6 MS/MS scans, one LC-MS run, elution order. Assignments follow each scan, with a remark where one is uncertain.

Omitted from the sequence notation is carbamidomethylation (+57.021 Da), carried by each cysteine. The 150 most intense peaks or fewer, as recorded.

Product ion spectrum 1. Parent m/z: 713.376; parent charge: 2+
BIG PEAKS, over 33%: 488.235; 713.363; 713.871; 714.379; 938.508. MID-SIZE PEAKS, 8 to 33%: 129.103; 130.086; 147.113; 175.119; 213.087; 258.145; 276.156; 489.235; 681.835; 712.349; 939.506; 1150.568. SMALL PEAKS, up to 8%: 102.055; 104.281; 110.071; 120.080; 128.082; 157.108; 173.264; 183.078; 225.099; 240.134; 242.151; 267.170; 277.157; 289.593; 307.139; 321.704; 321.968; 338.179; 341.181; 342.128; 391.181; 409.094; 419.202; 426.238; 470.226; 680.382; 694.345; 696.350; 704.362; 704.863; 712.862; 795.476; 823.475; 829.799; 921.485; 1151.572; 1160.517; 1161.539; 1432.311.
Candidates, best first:
1) RPQVTLQDPDEK (strong)
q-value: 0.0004; Precursor neutral mass: 1424.737 Da
Interpreted peaks: 147.11 (y1); 276.16 (y2); 391.18 (y3); 488.24 (y4); 823.48 (b7); 938.51 (b8); 1150.57 (b10); 129.10 (y1-H2O); 130.09 (y1-NH3); 258.15 (y2-H2O); 470.23 (y4-H2O); 921.49 (b8-NH3); 704.36 (parent-H2O²⁺); 704.86 (parent-NH3²⁺); 213.09 (int DP); 242.15 (int LQ); 342.13 (int PDE); 102.06 (immonium E); 277.16 (y2 iso1); 489.24 (y4 iso1); 939.51 (b8 iso1); 1151.57 (b10 iso1)

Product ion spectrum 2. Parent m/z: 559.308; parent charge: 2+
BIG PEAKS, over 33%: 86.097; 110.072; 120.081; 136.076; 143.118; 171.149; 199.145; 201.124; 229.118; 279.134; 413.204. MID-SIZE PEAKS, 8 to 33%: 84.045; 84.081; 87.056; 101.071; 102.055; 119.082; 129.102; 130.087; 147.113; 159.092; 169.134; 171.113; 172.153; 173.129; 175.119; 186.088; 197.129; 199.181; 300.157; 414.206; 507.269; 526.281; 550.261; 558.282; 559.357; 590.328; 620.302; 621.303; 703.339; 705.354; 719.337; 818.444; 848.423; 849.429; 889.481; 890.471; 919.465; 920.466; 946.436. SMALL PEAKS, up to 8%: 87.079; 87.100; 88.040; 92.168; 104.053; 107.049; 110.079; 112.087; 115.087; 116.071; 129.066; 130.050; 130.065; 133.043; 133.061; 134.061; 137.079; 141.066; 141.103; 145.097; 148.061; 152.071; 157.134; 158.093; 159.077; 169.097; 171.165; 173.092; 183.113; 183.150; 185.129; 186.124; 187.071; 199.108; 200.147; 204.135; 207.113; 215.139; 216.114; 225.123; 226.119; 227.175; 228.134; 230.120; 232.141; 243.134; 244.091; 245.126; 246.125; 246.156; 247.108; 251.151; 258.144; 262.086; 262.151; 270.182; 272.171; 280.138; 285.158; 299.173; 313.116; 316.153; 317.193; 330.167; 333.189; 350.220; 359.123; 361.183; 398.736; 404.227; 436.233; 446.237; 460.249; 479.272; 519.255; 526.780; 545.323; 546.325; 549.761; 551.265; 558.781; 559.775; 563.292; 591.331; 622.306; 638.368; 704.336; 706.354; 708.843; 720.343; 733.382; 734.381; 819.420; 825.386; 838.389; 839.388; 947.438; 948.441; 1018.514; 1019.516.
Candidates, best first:
1) VVANLAHPPAE (very strong)
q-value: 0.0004; Precursor neutral mass: 1116.601 Da
Interpreted peaks: 148.06 (y1); 316.15 (y3); 413.20 (y4); 550.26 (y5); 621.30 (y6); 734.38 (y7); 848.42 (y8); 919.47 (y9); 1018.51 (y10); 199.15 (b2); 270.18 (b3); 130.05 (y1-H2O); 171.15 (a2); 285.16 (int VAN); 299.17 (int ANL); 436.23 (int NLAH); 84.05 (immonium E-H2O); 86.10 (immonium L/I); 87.06 (immonium N); 102.06 (immonium E); 110.07 (immonium H); 87.10 (immonium L/I iso1); 172.15 (a2 iso1); 200.15 (b2 iso1); 414.21 (y4 iso1); 551.27 (y5 iso1); 622.31 (y6 iso1); 849.43 (y8 iso1); 920.47 (y9 iso1); 1019.52 (y10 iso1)

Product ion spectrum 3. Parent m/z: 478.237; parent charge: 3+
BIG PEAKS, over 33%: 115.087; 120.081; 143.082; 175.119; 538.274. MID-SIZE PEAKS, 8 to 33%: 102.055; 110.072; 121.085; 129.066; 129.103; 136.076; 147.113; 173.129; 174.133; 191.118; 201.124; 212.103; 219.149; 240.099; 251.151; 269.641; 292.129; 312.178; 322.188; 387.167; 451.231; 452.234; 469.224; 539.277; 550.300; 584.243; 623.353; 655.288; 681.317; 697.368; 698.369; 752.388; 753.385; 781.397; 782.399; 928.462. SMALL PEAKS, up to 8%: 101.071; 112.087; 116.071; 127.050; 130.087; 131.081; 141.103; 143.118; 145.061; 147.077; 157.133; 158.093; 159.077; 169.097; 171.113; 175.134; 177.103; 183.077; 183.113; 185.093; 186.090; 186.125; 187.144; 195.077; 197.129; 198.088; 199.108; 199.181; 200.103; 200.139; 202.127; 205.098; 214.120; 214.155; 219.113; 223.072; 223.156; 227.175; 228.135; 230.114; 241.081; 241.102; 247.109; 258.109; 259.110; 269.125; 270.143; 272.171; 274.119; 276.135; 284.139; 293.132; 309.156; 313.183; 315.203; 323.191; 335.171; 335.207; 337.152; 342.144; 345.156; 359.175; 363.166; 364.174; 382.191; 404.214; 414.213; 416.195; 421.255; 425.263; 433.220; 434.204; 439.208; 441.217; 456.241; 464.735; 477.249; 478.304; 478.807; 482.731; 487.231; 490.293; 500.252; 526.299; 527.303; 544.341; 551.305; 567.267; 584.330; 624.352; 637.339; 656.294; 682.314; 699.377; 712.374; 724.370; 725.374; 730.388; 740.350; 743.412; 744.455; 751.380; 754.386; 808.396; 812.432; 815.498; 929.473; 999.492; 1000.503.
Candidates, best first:
1) AASGFAFGSVPEHR (very strong)
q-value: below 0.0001; Precursor neutral mass: 1431.689 Da
Interpreted peaks: 175.12 (y1); 312.18 (y2); 441.22 (y3); 538.27 (y4); 269.64 (y4²⁺); 637.34 (y5); 724.37 (y6); 781.40 (y7); 928.46 (y8); 464.74 (y8²⁺); 999.49 (y9); 500.25 (y9²⁺); 143.08 (b2); 230.11 (b3); 434.20 (b5); 158.09 (y1-NH3); 382.19 (y7-H2O²⁺); 212.10 (b3-H2O); 269.13 (b4-H2O); 416.20 (b5-H2O); 487.23 (b6-H2O); 115.09 (a2); 127.05 (int SG-H2O); 131.08 (int AS-CO); 145.06 (int SG); 159.08 (int AS); 177.10 (int GF-CO); 191.12 (int FA-CO); 197.13 (int VP); 205.10 (int GF); 219.11 (int FA); 274.12 (int SGF-H2O); 276.14 (int GFA); 292.13 (int SGF); 363.17 (int ASGF); 102.06 (immonium E); 110.07 (immonium H); 112.09 (immonium R-NH3); 120.08 (immonium F); 121.09 (immonium F iso1); 270.14 (y4²⁺ iso1); 293.13 (int SGF iso1); 313.18 (y2 iso1); 539.28 (y4 iso1); 725.37 (y6 iso1); 782.40 (y7 iso1); 929.47 (y8 iso1); 1000.50 (y9 iso1)
Probably co-isolated: HIMGQNVADYMR (3+), giving 251.15 (b2); 469.22 (y3); 567.27 (b5); 655.29 (y5); 681.32 (b6)

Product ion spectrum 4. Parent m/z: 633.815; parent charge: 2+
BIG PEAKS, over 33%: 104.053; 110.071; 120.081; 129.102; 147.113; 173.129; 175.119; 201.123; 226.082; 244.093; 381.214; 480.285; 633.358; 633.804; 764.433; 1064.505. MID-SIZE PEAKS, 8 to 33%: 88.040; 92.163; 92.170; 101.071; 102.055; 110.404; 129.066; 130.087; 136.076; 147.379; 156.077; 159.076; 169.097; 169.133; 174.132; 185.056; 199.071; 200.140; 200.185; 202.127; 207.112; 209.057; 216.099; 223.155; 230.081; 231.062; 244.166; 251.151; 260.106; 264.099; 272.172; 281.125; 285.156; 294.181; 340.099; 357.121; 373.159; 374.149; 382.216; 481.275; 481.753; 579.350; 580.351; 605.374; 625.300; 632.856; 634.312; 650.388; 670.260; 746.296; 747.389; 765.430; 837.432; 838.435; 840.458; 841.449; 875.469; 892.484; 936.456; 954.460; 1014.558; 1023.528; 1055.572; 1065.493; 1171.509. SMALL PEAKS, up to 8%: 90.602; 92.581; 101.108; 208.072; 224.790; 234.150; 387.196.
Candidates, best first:
1) ENMQNAVVSFK (very strong)
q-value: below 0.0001; Precursor neutral mass: 1265.615 Da
Interpreted peaks: 147.11 (y1); 294.18 (y2); 381.21 (y3); 480.29 (y4); 579.35 (y5); 650.39 (y6); 764.43 (y7); 892.48 (y8); 1023.53 (y9); 244.09 (b2); 129.10 (y1-H2O); 130.09 (y1-NH3); 875.47 (y8-NH3); 226.08 (b2-H2O); 357.12 (b3-H2O); 670.26 (b6-H2O); 102.06 (a1); 216.10 (a2); 625.30 (parent-NH3²⁺); 260.11 (int MQ); 285.16 (int NAV); 374.15 (int NMQ); 101.07 (immonium Q); 101.11 (immonium K); 104.05 (immonium M); 120.08 (immonium F); 382.22 (y3 iso1); 580.35 (y5 iso1); 765.43 (y7 iso1)

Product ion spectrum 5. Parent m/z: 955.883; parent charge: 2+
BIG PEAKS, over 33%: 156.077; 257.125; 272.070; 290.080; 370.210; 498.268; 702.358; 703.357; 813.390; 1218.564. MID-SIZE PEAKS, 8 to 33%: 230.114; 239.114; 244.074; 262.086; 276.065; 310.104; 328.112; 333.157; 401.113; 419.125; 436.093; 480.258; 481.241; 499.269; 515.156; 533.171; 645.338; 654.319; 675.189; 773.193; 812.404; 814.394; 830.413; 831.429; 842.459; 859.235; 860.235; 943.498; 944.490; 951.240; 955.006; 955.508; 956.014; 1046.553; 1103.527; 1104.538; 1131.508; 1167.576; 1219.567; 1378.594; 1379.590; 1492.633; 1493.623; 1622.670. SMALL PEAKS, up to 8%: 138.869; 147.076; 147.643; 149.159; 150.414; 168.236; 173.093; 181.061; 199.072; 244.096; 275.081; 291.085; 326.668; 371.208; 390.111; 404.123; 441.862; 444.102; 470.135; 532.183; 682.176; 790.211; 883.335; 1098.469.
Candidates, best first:
1) CEEEEEKEQEEEGEK (weak)
Precursor neutral mass: 1909.751 Da
Interpreted peaks: 1492.63 (y12); 290.08 (b2); 419.13 (b3); 272.07 (b2-H2O); 401.11 (b3-H2O); 262.09 (a2); 291.09 (b2 iso1)

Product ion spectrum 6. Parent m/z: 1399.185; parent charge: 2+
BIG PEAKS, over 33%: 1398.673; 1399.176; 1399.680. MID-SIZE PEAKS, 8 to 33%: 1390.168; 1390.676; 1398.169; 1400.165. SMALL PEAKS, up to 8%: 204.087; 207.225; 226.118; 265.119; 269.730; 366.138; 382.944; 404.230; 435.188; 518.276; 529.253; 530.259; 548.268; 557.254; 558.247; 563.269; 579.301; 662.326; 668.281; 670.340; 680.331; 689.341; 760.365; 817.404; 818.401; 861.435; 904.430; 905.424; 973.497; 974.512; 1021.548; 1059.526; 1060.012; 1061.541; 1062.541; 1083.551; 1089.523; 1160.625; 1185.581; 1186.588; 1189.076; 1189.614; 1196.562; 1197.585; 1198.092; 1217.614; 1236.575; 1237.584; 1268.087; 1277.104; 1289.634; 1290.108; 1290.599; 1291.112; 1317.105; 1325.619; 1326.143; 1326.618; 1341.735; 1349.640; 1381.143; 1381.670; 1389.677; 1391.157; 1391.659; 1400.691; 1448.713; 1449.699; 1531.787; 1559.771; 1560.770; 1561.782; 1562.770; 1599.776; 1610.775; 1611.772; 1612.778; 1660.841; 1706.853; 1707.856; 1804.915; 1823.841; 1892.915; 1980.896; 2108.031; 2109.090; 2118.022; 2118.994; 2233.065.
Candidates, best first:
1) TYSTINPTDGSVICQVSLAQVSDVDK (strong)
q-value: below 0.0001; Precursor neutral mass: 2796.355 Da
Interpreted peaks: 563.27 (y5); 662.33 (y6); 861.44 (y8); 974.51 (y9); 1061.54 (y10); 1160.63 (y11); 1448.71 (y13); 1561.78 (y14); 1660.84 (y15); 1804.92 (y17); 2118.02 (y20); 1059.53 (y20²⁺); 265.12 (b2); 680.33 (b6); 1236.58 (b12); 1349.64 (b13); 1823.84 (b17); 435.19 (b4-H2O); 548.27 (b5-H2O); 760.37 (b7-NH3); 2118.99 (b20-NH3); 1390.17 (parent-H2O²⁺); 1399.18 (parent²⁺); 557.25 (int PTDGSV); 1062.54 (y10 iso1); 1237.58 (b12 iso1); 1390.68 (parent-H2O²⁺ iso1); 1399.68 (parent²⁺ iso1)

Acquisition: The sample under study is from Mus musculus. The study tests a simple gas-curtain device (NanoBlow) that keeps contaminant ions out of the mass spectrometer inlet during nanoLC-MS. A mouse brain tryptic digest was injected repeatedly at two peptide loads to follow contaminant build-up and peptide identifications over many injections. Sample details: material: brain tryptic digest; dose: 100 ng peptide injected. Cleavage enzyme: trypsin. Fragmentation was carried out by HCD, with Q Exactive as the instrument.